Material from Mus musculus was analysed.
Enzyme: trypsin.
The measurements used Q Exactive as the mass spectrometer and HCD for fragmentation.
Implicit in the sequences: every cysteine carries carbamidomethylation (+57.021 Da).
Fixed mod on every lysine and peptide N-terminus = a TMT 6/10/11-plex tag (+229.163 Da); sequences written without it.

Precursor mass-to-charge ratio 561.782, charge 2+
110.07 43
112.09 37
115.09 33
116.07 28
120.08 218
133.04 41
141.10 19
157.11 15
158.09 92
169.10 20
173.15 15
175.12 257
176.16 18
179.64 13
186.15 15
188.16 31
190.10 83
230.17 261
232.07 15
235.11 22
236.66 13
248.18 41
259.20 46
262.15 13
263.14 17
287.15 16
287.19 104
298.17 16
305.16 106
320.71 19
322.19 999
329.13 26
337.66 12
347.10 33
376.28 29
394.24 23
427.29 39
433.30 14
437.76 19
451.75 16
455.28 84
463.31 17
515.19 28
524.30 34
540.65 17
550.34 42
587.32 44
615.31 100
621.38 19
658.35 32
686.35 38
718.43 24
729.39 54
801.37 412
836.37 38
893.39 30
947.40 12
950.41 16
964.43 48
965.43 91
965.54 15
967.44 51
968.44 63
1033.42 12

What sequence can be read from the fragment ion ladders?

Precursor m/z 561.782, charge 2+, neutral mass 1121.549 Da.

y series, read from the C-terminus, beginning at water plus a proton (19.018):
y1 175.12: +156.10 = R
y2 322.19: +147.07 = F
y 836.37: +514.18 = residues not identified by this step
Intact peptide (MH+) less the final y ion: 286.19 = G with the terminal +229.16

The b ladder begins at 1.007 (a proton) and is read from the N-terminus:
b1 287.19: +286.18 = G with the terminal +229.16
b3 455.28: +168.09 = possibly A + P (order not shown)
b4 615.31: +160.03 = C(+57.02)
b5 686.35: +71.04 = A
b6 801.37: +115.02 = D
From the last b ion to the whole peptide (MH+, less water): 303.18 = possibly F + R (order not shown)

That gives G(168.09 Da)CADFR; these steps do not settle the rest.

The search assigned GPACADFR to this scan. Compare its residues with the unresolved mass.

The gap of 168.09 is PA, calculated 168.090.
Calculated mass 1121.549 Da; observed 1121.549 Da.

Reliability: almost certain
What each peak is:
m/z 322.19: y2
m/z 801.37: b6
m/z 230.17: cleaved tag
m/z 175.12: y1
m/z 120.08: F immonium
m/z 305.16: y2-NH3
m/z 287.19: b1
m/z 615.31: b4
m/z 158.09: y1-NH3
m/z 455.28: b3
m/z 259.20: a1
m/z 587.32: a4
m/z 133.04: C(cam) immonium
m/z 427.29: a3
m/z 836.37: y7
m/z 686.35: b5
m/z 112.09: R-NH3 immonium
m/z 347.10: internal-CAD
m/z 658.35: a5
m/z 515.19: internal-PACAD
m/z 329.13: internal-PAC
m/z 169.10: internal-PA
m/z 141.10: internal-PA-CO
m/z 232.07: internal-AC
m/z 157.11: y1-H2O